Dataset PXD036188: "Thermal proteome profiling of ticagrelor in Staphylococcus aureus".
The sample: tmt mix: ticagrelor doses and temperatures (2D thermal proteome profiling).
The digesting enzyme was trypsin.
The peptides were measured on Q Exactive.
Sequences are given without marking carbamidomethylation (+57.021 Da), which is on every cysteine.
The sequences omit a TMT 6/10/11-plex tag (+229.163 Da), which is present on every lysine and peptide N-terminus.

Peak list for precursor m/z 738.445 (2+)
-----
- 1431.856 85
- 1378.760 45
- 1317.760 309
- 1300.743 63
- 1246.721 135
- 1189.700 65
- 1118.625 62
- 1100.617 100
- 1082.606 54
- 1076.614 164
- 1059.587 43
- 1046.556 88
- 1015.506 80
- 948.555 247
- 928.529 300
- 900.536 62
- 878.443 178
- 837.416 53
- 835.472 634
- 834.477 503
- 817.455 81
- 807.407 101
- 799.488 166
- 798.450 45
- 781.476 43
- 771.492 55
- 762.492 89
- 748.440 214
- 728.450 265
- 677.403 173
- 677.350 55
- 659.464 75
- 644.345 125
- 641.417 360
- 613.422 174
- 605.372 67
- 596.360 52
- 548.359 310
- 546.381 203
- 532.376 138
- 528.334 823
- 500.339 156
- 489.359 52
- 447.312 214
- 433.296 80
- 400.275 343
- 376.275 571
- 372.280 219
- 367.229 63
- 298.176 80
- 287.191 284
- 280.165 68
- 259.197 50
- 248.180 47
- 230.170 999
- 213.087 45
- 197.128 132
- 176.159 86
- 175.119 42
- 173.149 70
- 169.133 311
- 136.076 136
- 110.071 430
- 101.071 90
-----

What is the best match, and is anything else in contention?
GLQISAETAK
Probability: 0.99

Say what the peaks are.
230.170 [intact tag], 528.334 [b3], 835.472 [y6], 376.275 [y1], 641.417 [b4], 400.275 [b2], 548.359 [y3], 928.529 [b7], 287.191 [b1], 728.450 [b5], 948.555 [y7], 372.280 [a2], 447.312 [y2], 748.440 [y5], 613.422 [a4], 677.403 [y4], 799.488 [b6], 1076.614 [y8], 500.339 [a3], 1100.617 [b9], 101.071 [imm(Q)], 817.455 [y6-18], 1189.700 [y9], 900.536 [a7], 771.492 [a6], 1082.606 [b9-18], 259.197 [a1], 781.476 [b6-18], 1059.587 [y8-17]